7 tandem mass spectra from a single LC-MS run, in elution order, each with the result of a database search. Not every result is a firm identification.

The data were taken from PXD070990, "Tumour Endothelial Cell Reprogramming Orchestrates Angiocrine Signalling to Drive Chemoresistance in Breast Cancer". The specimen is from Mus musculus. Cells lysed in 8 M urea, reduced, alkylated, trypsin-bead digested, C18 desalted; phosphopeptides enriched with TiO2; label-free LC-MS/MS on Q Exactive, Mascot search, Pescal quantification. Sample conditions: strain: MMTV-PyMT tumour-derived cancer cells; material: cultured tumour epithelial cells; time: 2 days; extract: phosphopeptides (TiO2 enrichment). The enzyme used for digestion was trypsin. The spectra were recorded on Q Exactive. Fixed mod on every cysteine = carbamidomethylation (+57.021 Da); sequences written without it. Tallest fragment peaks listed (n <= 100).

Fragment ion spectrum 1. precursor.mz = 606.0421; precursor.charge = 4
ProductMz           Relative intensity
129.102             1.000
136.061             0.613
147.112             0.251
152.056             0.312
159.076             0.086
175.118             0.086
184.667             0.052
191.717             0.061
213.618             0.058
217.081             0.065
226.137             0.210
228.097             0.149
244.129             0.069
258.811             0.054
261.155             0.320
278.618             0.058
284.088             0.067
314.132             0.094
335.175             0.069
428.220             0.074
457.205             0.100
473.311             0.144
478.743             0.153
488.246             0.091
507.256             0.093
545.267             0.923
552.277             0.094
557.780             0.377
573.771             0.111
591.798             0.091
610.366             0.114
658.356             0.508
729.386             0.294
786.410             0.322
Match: KPSELNGEASKS[+79.9663]QEM[+15.9949]VHLVNK
Estimated probability: 55%
Runners-up: KPSELNGEAS[+79.9663]KSQEM[+15.9949]VHLVNK - 20%; KPS[+79.9663]ELNGEASKSQEM[+15.9949]VHLVNK - 10%
Too few site-determining ions to place the modification firmly.
Organism: Mus musculus
Neutral mass: 2420.139 Da
Peak assignments, assuming the first: 129.10 (y1-H2O), 261.16 (y2), 147.11 (y1), 473.31 (y4), 610.37 (y5), 507.26 (b10²⁺), 591.80 (y10-H3PO4²⁺), 428.22 (b8²⁺), 244.13 (y2-NH3)

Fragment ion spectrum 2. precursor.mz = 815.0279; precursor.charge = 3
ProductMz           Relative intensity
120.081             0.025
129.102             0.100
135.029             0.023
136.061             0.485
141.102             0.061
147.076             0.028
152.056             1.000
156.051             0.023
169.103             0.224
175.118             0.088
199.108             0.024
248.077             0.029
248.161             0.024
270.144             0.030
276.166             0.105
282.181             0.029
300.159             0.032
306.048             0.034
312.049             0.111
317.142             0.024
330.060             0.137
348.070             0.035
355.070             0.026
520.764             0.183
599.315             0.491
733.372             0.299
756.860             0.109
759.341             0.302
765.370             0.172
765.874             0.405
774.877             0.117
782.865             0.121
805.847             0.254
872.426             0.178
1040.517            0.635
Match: SSPVNNHSS[+79.9663]PSQTPALCPPETR
Estimated probability: 30%
Runners-up: SS[+79.9663]PVNNHSSPSQTPALCPPETR - 20%; S[+79.9663]SPVNNHSSPSQTPALCPPETR - 10%; SSPVNNHSSPSQT[+79.9663]PALCPPETR - 10%; other - 30%
Too few site-determining ions to place the modification firmly.
Neutral mass: 2442.062 Da
Peak assignments, assuming the first: 1040.52 (y9), 599.32 (y5), 759.34 (y6), 520.76 (y9²⁺), 872.43 (y7), 276.17 (y2), 175.12 (y1), 300.16 (y5²⁺), 270.14 (internal TPA), 282.18 (internal PAL), 147.08 (a2), 317.14 (internal SQT)

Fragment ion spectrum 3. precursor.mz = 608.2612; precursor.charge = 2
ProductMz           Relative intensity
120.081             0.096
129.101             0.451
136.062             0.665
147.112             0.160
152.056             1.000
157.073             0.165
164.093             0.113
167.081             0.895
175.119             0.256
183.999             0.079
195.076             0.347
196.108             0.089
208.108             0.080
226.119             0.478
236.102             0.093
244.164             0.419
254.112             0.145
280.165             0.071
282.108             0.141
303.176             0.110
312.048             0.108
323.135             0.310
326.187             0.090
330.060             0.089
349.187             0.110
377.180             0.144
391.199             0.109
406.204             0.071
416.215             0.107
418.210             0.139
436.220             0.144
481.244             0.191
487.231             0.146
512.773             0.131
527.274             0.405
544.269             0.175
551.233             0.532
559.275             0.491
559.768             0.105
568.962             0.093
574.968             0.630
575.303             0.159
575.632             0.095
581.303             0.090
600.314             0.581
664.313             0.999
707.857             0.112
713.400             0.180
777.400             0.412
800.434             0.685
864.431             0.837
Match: SS[+79.9663]PSIICM[+15.9949]PK
Estimated probability: 85%
Runners-up: S[+79.9663]SPSIICM[+15.9949]PK - 15%
Too few site-determining ions to place the modification firmly.
Molecular formula: C47H83N12O19PS2
Theoretical neutral mass: 1214.5076 Da
Organism: Mus musculus
Neutral mass: 1214.508 Da
Peak assignments, assuming the first: 664.31 (y5), 864.43 (y7), 800.43 (y7-CH4SO), 600.31 (y5-CH4SO), 551.23 (y4), 559.28 (precursor-H3PO4²⁺), 129.10 (y1-H2O), 244.16 (y2), 777.40 (y6), 481.24 (y8²⁺), 713.40 (y6-CH4SO), 147.11 (y1), 487.23 (y4-CH4SO), 254.11 (b3-H3PO4), 391.20 (y3)

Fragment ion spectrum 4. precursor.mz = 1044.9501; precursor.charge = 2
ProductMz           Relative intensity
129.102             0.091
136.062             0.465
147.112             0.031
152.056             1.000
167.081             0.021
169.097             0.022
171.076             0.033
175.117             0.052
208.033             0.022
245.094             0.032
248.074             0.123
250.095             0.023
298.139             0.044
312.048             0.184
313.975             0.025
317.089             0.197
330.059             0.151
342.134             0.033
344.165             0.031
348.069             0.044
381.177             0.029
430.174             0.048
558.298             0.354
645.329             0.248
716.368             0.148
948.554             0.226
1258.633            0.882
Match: SCSIDTS[+79.9663]PGTSSLASPASQR
Estimated probability: 65%
Runners-up: SCS[+79.9663]IDTSPGTSSLASPASQR - 15%; SCSIDT[+79.9663]SPGTSSLASPASQR - 5%; other - 15%
Too few site-determining ions to place the modification firmly.
Organism: Mus musculus
Neutral mass: 2087.886 Da
Peak assignments, assuming the first: 1258.63 (y13), 558.30 (y5), 645.33 (y6), 317.09 (b3-H2O), 716.37 (y7), 175.12 (y1), 430.17 (b4-H2O), 169.10 (internal PA)

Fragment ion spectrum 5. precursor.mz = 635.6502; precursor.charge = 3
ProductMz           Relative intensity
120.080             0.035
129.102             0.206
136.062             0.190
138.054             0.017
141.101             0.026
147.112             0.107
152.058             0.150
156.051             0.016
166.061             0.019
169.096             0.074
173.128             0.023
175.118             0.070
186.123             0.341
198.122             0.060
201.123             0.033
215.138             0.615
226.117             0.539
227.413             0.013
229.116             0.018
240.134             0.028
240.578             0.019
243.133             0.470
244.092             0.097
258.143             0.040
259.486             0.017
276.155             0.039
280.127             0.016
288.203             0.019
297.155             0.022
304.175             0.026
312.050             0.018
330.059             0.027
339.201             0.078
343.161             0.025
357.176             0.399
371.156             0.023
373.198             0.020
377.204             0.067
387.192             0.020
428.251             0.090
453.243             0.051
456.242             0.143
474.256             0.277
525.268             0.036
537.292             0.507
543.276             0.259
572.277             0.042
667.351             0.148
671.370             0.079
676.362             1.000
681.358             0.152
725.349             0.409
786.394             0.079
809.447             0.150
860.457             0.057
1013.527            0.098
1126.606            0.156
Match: LENVPQLNLDKS[+79.9663]PTEK
Estimated probability: 99%
Runners-up: none
Molecular formula: C79H134N21O31P
Theoretical neutral mass: 1903.9292 Da
Organism: Mus musculus
Neutral mass: 1903.929 Da
Peak assignments: 676.36 (y12-H3PO4²⁺), 215.14 (a2), 226.12 (internal PQ), 243.13 (b2), 725.35 (y12²⁺), 357.18 (b3), 474.26 (y4), 543.28 (y5-H3PO4), 129.10 (y1-H2O), 1126.61 (y10-H3PO4), 681.36 (b6), 667.35 (b12-H3PO4²⁺), 456.24 (b4), 147.11 (y1), 1013.53 (y9-H3PO4), 244.09 (internal EN), 428.25 (a4), 671.37 (y6-H3PO4), 786.39 (y7-H3PO4), 339.20 (internal PQL), 377.20 (y3), 198.12 (internal PQ-CO), 453.24 (internal PQLN), 258.14 (y2-H2O), 276.16 (y2), 343.16 (internal ENV), 229.12 (y4-NH3²⁺)

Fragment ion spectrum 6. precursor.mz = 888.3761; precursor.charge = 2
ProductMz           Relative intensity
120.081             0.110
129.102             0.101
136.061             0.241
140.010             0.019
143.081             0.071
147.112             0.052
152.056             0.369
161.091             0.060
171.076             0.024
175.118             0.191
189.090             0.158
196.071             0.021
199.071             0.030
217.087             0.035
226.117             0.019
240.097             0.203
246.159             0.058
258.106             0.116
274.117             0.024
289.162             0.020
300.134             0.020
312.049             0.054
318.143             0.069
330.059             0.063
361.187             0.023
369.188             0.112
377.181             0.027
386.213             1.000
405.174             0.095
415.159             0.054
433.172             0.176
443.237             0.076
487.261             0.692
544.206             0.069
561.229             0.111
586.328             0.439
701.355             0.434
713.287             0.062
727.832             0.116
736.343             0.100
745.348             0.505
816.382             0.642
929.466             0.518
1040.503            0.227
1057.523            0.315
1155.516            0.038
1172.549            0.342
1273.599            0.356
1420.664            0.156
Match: TSS[+79.9663]FTDQLDDVTPNR
Estimated probability: 95%
Runners-up: none
Molecular formula: C70H111N20O32P
Theoretical neutral mass: 1774.7411 Da
Organism: Mus musculus
Neutral mass: 1774.738 Da
Peak assignments: 386.21 (y3), 487.26 (y4), 816.38 (y7), 929.47 (y8), 745.35 (y13-H3PO4²⁺), 586.33 (y5), 701.36 (y6), 1273.60 (y11), 1172.55 (y10), 1057.52 (y9), 1040.50 (y9-NH3), 175.12 (y1), 1420.66 (y12), 258.11 (b3-H3PO4), 369.19 (y3-NH3), 120.08 (immonium F), 405.17 (b4-H3PO4), 161.09 (a2), 1155.52 (y10-NH3), 171.08 (b2-H2O), 289.16 (y2)

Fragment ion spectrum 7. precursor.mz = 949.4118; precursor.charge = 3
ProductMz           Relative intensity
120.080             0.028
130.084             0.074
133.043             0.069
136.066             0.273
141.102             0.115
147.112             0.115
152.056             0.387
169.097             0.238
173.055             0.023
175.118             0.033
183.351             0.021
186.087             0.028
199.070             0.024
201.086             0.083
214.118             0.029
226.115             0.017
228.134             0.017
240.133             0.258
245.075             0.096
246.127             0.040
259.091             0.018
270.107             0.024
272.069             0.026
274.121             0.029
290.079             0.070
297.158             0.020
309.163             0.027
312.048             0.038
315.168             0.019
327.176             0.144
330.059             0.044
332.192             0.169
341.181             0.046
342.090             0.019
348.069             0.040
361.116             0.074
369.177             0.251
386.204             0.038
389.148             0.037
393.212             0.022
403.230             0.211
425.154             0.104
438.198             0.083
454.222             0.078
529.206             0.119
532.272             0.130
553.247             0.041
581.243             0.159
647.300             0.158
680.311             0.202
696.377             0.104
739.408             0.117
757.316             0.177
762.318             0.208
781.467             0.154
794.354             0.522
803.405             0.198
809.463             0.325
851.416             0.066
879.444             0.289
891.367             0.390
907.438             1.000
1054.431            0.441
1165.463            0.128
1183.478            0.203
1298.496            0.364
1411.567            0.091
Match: RS[+79.9663]TGVVNIPAAECLDEYEDDEAGQK
Estimated probability: 80%
Runners-up: RST[+79.9663]GVVNIPAAECLDEYEDDEAGQK - 20%
Too few site-determining ions to place the modification firmly.
Organism: Mus musculus
Neutral mass: 2845.214 Da
Peak assignments, assuming the first: 907.44 (b8), 794.35 (b7), 1054.43 (y9), 891.37 (y8), 1298.50 (y11), 809.46 (b8-H3PO4), 879.44 (a8), 240.13 (internal PAA), 369.18 (internal PAAE), 169.10 (internal PA), 403.23 (y4), 762.32 (y7), 1183.48 (y10), 680.31 (b6), 332.19 (y3), 581.24 (b5), 647.30 (y6), 327.18 (b3-H3PO4), 532.27 (y5), 1165.46 (y10-H2O), 529.21 (internal PAAEC), 147.11 (y1), 141.10 (internal PA-CO), 696.38 (b7-H3PO4), 425.15 (b3), 245.08 (internal DE), 201.09 (internal AE), 454.22 (b8²⁺), 361.12 (internal AEC), 130.08 (y1-NH3), 290.08 (internal EC), 133.04 (immonium C(cam)), 553.25 (a5), 246.13 (internal CL-CO), 386.20 (y4-NH3), 389.15 (internal CLD), 274.12 (internal CL), 214.12 (internal VN), 186.09 (internal GQ), 272.07 (internal EC-H2O), 315.17 (y3-NH3), 228.13 (internal NI)